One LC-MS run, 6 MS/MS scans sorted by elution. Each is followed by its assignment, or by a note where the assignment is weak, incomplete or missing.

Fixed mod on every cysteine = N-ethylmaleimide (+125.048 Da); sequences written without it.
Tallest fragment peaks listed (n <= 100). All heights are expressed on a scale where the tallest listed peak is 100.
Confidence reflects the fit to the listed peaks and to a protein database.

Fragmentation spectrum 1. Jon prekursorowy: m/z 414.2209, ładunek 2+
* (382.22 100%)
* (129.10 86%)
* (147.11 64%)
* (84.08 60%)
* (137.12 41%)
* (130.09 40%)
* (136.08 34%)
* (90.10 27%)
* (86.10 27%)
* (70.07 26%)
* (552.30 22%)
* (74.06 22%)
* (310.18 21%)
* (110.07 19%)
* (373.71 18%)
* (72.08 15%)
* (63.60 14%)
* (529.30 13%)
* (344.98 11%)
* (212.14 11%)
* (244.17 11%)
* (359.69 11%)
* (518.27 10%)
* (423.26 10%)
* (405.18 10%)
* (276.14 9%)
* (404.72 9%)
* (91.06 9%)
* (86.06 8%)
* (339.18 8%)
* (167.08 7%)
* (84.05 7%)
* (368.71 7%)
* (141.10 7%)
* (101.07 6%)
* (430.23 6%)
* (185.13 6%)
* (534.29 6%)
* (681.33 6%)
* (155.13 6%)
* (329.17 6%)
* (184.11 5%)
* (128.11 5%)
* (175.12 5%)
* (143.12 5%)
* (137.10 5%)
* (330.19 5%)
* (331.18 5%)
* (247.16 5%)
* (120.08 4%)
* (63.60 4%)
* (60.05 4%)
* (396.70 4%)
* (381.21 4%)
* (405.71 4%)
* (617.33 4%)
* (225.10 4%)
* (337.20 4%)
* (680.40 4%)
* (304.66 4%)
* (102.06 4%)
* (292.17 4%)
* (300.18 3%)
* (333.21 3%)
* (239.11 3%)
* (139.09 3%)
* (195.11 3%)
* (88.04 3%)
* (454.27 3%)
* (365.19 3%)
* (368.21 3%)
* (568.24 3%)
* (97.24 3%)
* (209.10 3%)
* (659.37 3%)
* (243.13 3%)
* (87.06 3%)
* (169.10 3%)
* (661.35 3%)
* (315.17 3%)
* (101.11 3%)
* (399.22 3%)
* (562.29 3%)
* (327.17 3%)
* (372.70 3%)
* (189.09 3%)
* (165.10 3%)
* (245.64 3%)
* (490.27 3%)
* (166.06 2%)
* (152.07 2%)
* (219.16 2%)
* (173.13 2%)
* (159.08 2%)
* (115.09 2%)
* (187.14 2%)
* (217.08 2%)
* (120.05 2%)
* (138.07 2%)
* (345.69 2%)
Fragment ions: none made
Plausible peptides: no confident match
Neutral mass: 826.427 Da

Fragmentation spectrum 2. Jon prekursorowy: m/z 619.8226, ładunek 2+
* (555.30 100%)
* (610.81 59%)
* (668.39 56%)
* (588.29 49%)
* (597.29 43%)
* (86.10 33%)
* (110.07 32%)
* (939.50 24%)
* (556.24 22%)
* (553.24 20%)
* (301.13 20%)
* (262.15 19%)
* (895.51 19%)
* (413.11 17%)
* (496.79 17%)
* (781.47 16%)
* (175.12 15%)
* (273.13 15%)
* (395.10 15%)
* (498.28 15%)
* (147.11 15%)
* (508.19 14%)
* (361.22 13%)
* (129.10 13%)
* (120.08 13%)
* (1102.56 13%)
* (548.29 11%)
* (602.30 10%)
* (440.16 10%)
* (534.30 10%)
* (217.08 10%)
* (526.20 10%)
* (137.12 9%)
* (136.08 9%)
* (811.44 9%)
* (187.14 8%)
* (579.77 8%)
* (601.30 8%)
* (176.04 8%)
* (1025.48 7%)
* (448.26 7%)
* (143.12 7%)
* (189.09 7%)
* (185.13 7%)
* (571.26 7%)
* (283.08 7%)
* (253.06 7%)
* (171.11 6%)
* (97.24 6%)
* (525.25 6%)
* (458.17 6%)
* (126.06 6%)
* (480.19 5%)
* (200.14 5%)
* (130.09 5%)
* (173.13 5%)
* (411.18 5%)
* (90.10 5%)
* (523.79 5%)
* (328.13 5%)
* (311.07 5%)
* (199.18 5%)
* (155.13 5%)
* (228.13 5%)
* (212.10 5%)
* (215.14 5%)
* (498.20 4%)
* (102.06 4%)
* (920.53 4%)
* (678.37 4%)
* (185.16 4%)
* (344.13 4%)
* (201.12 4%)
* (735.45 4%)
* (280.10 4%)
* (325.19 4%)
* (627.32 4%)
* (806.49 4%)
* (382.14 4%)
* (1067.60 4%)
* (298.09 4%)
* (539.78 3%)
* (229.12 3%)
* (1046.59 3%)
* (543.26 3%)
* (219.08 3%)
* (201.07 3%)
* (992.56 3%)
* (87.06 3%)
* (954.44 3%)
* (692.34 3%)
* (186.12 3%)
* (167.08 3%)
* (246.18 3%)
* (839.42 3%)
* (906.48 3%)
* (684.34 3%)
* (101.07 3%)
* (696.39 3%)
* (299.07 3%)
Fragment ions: none made
Plausible peptides: not identified
Neutral mass: 1237.631 Da

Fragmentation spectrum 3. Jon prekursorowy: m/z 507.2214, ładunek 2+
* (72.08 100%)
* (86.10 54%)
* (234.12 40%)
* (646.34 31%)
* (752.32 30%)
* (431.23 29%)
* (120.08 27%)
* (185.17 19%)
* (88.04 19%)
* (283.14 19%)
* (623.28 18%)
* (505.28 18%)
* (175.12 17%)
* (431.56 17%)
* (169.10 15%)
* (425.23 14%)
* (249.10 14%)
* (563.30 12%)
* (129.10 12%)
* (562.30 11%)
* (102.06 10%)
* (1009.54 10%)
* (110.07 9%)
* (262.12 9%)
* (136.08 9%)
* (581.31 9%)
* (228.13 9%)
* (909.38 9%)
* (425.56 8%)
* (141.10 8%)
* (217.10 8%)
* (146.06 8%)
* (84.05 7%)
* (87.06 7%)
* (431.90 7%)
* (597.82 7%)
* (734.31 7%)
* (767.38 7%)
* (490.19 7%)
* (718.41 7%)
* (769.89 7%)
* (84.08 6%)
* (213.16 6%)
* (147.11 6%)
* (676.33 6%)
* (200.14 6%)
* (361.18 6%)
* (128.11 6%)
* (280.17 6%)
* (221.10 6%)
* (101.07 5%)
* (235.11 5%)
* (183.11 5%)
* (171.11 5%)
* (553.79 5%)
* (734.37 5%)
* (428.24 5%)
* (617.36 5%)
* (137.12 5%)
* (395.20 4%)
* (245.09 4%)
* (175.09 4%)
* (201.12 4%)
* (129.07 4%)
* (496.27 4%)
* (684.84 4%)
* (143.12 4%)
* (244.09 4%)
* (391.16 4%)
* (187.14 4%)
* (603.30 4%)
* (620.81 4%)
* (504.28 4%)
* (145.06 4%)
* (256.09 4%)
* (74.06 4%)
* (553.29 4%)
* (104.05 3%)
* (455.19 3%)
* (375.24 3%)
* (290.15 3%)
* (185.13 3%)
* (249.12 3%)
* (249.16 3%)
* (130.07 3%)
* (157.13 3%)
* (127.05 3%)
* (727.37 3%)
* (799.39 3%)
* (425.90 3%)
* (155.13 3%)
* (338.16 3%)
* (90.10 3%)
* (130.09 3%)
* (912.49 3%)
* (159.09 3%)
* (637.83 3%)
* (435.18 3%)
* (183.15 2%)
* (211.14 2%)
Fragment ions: {"y1": 175.12, "y2": 290.15, "y3": 361.18, "y5": 623.28, "y6": 752.32, "b2": 262.12, "b3": 391.16, "y6-H2O": 734.31, "b2-NH3": 245.09, "a1": 87.06, "a2": 234.12, "Imm-E-H2O": 84.05, "Imm-D": 88.04, "Imm-E": 102.06, "Imm-F": 120.08}
Plausible peptides:
1. NFEDFADR (0.50)
2. something else (0.50)
Neutral mass: 1012.428 Da
Likely co-fragmented peptide: AGVPANPGHTIESLR, 3+, precursor 506.94. Ions: b2 129.07, b3 228.13, y3 375.24, y4 504.28, y5 617.36, y6 718.41, y8 912.49, y9 1009.54

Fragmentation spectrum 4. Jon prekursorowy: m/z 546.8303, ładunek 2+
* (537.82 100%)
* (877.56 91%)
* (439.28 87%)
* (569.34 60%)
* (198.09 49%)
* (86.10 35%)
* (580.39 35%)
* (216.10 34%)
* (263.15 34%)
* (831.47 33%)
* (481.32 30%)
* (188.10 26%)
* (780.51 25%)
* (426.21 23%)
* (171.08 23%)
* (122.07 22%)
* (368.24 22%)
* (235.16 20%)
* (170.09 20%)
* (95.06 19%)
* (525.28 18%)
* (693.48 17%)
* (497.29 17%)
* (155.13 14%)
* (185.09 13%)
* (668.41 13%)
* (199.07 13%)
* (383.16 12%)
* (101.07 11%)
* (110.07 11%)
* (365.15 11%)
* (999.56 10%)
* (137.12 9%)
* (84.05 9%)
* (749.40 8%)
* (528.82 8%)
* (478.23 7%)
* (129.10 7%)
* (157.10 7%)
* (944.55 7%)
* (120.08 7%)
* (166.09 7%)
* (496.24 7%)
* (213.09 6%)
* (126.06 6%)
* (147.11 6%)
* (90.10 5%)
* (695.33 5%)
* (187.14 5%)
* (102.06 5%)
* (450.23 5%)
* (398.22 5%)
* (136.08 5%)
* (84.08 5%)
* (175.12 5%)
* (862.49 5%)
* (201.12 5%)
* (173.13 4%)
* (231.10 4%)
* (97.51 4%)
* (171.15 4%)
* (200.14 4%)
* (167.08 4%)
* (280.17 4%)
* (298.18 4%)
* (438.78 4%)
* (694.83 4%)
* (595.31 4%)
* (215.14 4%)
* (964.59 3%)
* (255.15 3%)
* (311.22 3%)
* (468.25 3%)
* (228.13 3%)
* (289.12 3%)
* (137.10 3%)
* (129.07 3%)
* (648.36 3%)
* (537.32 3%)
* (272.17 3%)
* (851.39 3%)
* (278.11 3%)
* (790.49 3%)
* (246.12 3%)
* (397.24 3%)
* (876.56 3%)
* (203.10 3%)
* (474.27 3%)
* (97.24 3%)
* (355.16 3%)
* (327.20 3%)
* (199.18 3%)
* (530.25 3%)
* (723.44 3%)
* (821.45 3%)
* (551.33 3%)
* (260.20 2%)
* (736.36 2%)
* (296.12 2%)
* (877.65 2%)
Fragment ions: none made
Plausible peptides: no reliable match
Neutral mass: 1091.646 Da

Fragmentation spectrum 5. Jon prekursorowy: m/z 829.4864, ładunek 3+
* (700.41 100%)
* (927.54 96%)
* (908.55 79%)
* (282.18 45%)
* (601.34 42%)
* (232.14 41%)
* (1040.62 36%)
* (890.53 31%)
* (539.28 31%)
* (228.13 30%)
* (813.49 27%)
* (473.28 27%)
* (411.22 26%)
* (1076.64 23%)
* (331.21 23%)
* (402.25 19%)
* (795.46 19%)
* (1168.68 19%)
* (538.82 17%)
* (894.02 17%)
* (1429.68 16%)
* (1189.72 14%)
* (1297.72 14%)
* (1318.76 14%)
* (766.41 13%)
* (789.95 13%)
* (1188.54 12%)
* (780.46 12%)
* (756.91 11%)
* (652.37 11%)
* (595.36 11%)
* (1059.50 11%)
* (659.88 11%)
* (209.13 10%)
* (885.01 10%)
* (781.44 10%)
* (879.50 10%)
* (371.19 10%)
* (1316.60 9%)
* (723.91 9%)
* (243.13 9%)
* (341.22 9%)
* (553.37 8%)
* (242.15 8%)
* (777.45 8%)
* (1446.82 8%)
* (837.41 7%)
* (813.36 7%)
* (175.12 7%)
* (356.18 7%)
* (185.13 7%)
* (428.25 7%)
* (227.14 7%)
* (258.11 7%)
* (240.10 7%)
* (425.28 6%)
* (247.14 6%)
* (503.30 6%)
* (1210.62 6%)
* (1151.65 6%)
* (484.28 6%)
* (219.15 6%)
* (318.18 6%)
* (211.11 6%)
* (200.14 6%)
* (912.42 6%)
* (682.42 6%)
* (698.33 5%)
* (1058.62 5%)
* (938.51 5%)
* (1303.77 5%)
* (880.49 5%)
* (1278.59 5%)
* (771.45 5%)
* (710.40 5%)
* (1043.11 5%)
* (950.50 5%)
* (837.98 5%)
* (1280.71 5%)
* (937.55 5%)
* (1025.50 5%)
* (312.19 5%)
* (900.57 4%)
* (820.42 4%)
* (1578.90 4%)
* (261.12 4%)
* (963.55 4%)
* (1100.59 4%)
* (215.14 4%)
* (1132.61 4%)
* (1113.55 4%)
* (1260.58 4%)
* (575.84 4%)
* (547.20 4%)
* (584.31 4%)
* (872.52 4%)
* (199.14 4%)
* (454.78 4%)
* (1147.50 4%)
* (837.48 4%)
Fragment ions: none made
Plausible peptides: no peptide assigned
Neutral mass: 2485.437 Da

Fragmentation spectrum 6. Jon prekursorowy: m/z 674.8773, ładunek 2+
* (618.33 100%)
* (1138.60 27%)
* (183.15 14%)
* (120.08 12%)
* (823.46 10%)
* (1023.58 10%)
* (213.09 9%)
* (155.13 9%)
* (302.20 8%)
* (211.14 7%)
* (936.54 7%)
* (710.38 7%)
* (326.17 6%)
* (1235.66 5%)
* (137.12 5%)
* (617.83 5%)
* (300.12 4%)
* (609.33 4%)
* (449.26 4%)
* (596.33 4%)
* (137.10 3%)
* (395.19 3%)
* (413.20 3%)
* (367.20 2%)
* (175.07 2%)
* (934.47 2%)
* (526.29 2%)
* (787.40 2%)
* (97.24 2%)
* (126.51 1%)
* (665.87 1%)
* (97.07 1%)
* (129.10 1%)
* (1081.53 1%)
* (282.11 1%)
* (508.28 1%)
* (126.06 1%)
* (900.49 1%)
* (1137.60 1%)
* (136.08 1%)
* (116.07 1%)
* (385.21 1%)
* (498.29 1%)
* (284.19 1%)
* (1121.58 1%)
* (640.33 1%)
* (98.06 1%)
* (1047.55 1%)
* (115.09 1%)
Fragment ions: none made
Plausible peptides: not identified
Neutral mass: 1347.740 Da

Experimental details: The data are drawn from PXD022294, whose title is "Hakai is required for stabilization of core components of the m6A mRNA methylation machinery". Sampled organism(s): Drosophila melanogaster. Protein cleavage by trypsin. Acquisition details: instrument Q Exactive Plus, fragmentation HCD.